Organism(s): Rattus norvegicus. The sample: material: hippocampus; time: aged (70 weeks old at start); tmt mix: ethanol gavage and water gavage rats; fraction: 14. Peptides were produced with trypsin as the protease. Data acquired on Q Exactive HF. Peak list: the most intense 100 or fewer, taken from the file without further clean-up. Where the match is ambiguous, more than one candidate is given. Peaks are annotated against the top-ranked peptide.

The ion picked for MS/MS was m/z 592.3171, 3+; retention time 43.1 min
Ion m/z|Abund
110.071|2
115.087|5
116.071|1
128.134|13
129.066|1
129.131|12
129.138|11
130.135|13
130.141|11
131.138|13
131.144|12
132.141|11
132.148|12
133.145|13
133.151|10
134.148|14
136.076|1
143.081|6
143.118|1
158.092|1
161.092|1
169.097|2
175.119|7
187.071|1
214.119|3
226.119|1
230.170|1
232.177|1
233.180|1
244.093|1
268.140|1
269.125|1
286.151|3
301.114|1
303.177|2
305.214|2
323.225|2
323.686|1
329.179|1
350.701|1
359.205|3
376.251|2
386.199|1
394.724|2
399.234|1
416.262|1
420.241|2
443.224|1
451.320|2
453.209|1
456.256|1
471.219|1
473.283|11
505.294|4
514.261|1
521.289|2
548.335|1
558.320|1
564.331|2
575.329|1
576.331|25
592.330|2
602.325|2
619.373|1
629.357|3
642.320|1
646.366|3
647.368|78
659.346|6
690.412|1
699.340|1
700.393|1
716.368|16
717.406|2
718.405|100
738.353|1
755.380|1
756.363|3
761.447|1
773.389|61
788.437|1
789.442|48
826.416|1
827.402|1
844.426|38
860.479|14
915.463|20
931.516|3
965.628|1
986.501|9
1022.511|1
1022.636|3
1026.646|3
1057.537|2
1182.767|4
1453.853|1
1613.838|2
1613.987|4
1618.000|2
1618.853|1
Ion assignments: 175.119 -> y1, 303.177 -> y2, 416.262 -> y3, 473.283 -> y4, 602.325 -> y5, 659.346 -> y6, 716.368 -> y7, 773.389 -> y8, 844.426 -> y9, 915.463 -> y10, 986.501 -> y11, 1057.537 -> y12, 376.251 -> b1, 505.294 -> b2, 576.331 -> b3, 647.368 -> b4, 718.405 -> b5, 789.442 -> b6, 860.479 -> b7, 931.516 -> b8, 158.092 -> y1-NH3, 286.151 -> y2-NH3, 399.234 -> y3-NH3, 456.256 -> y4-NH3, 642.320 -> y6-NH3, 699.340 -> y7-NH3, 755.380 -> y8-H2O, 756.363 -> y8-NH3, 826.416 -> y9-H2O, 827.402 -> y9-NH3, 558.320 -> b3-H2O, 629.357 -> b4-H2O, 700.393 -> b5-H2O, 548.335 -> a3, 619.373 -> a4, 690.412 -> a5, 761.447 -> a6, 115.087 -> int. AA-CO, 129.066 -> int. AG, 143.081 -> int. AA, 187.071 -> int. GE, 214.119 -> int. AAA, 244.093 -> int. GGE, 301.114 -> int. GGGE, 305.214 -> cleaved tag, 128.134 -> tag reporter, 129.131 -> tag reporter, 129.138 -> tag reporter, 130.135 -> tag reporter, 130.141 -> tag reporter, 131.138 -> tag reporter, 131.144 -> tag reporter, 132.141 -> tag reporter, 132.148 -> tag reporter, 133.145 -> tag reporter, 133.151 -> tag reporter, 134.148 -> tag reporter
First choice: (tmtpro)-AEAAAAAAAGGGEGLQR 99%
Formula: C67[13C]7H124N22[15N]2O26
Calculated mass: 1773.9294 Da
Precursor error: +0.0 ppm
Matched intensity: 91%
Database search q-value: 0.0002
Protein match: Adenylate cyclase type 2 (Adcy2, P26769)
Location: 11-27
Taxon: Rattus norvegicus
Observed mass: 1773.929 Da